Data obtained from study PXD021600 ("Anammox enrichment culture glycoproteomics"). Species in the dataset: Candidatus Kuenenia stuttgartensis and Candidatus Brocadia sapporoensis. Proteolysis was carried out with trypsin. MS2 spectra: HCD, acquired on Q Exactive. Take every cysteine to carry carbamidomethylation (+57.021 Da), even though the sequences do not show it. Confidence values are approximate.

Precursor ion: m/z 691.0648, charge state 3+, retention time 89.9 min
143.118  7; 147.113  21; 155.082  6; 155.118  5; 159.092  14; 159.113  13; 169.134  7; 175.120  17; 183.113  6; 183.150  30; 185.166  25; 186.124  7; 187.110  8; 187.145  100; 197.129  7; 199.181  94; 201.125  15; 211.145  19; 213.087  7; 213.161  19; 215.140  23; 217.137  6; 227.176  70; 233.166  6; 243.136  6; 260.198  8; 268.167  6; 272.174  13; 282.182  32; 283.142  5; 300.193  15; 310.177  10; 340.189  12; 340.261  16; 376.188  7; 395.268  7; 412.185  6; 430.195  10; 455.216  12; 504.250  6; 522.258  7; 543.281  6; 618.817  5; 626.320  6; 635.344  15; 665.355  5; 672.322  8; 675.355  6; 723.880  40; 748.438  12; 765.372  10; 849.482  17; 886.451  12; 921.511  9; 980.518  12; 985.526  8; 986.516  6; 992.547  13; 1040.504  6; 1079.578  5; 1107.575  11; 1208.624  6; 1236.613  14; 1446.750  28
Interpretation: IILVSVPLEDAGAKEEFLK - 0.99
Mods: none
Formula: C96H159N21O29
Monoisotopic mass: 2070.1613 Da
Error: +5.5 ppm
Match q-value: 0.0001
Observed mass: 2070.173 Da
Labelled peaks: 147.113 [y1]; 260.198 [y2]; 665.355 [y5]; 921.511 [y8]; 992.547 [y9]; 1107.575 [y10]; 1236.613 [y11]; 618.817 [y11^2]; 675.355 [y12^2]; 1446.750 [y13]; 723.880 [y13^2]; 227.176 [b2]; 340.261 [b3]; 199.181 [a2]; 282.182 [internal-LVS-H2O]; 300.193 [internal-LVS]; 340.189 [internal-PLE]; 455.216 [internal-PLED]